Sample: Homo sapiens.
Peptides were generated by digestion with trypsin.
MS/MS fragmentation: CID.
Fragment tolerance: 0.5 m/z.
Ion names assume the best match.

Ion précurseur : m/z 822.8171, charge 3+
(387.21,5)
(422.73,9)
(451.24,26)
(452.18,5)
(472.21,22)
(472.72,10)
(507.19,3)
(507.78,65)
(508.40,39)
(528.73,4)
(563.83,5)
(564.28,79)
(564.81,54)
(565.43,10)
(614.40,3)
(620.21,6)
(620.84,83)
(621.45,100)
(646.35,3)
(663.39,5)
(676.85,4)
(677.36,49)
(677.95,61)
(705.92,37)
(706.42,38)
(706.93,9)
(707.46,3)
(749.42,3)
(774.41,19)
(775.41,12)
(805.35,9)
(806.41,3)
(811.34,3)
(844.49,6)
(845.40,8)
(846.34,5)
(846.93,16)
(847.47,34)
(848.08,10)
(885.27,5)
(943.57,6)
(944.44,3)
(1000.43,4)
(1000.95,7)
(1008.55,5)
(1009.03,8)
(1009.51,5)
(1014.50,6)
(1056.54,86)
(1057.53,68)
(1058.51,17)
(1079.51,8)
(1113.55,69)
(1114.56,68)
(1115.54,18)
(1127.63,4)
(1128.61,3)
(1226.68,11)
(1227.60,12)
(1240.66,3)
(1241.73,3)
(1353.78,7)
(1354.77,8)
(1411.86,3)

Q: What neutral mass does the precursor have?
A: 2465.429 Da, which is the difference m/z − 1.00728 multiplied by 3.

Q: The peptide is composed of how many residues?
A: Residue count: 22.

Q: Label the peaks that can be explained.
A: {"y3 +FER": 451.24, "y4 +I": 564.28, "y5 +L": 677.36, "y6 +P": 774.41, "y7 +A": 845.40, "y9 +PN": 1056.54, "y9++": 528.73, "y10 +G": 1113.55, "y11 +I": 1226.68, "b7": 844.49, "b7++": 422.73, "b8 +V": 943.57, "b8++": 472.21, "b9 +A": 1014.50, "b9++": 507.78, "b10 +L": 1127.63, "b11 +L": 1240.66, "b11++": 620.84, "b12 +I": 1353.78, "b13++ +G": 706.42, "b16++ +PNA": 846.93, "b19++ +PLI": 1009.03, "y3 isotope": 452.18, "y6 isotope": 775.41, "y7 isotope": 846.34, "b8 isotope": 944.44, "y9 isotope": 1057.53, "b10 isotope": 1128.61}

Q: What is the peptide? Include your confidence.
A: [+304.2071]-PTGGVGAVALLIGPNAPLIFER (99%)

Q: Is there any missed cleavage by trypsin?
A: Zero missed sites.

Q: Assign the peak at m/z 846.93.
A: You are looking at b16++ at m/z 846.93, which corresponds to the first 16 residues (PTGGVGAVALLIGPNA), charge 2+.

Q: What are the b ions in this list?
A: b7, b8, b9, b10, b11, b12, b13, b16 and b19.

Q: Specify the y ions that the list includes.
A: y3, y4, y5, y6, y7, y9, y10 and y11.